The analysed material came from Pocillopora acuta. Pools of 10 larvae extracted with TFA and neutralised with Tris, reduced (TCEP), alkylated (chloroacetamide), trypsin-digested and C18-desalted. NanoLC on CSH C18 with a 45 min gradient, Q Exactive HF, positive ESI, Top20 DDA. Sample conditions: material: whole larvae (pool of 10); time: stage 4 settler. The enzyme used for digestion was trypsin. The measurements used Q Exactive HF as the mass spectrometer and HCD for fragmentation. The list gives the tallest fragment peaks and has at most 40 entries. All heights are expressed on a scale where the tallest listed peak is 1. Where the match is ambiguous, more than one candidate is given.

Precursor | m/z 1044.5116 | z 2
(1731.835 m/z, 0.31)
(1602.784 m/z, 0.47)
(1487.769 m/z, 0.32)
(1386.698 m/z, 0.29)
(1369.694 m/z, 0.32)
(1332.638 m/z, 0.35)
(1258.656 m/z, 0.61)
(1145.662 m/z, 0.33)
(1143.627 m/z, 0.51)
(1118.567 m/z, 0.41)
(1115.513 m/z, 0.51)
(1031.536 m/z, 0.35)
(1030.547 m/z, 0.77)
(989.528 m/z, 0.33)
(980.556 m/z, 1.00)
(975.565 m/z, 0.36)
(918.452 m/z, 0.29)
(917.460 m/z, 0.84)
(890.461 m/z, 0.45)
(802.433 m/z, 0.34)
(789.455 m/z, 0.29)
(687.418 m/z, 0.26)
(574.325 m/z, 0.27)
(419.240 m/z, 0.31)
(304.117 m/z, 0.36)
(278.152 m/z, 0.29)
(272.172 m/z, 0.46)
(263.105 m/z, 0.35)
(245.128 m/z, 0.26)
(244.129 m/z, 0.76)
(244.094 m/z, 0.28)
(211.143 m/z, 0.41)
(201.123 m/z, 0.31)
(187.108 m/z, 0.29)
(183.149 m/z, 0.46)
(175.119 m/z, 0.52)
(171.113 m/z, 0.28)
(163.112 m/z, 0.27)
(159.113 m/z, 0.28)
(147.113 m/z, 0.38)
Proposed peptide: SVGLEDTQDLIDDLDQALK 0.90
Mods: none; Precursor mass error: -8.8 ppm; Explained intensity: 43%; Backbone bonds with an ion: 12 of 18; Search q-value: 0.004; Observed mass: 2087.009 Da; Peptide ends: one end was not made by the enzyme; Order not shown by the fragments: S1-V2, T7-Q8, D13-L14, D15-L18
Assignments: 147.113 [y1 +K]; 574.325 [y5]; 802.433 [y7 +DL]; 917.460 [y8 +D]; 1030.547 [y9 +I]; 1143.627 [y10 +L]; 1258.656 [y11 +D]; 1487.769 [y13 +TQ]; 1602.784 [y14 +D]; 1731.835 [y15 +E]; 187.108 [b2 +SV]; 244.129 [b3 +G]; 1369.694 [y12-NH3]; 159.113 [a2]; 171.113 [internal GL]; 244.094 [internal QD]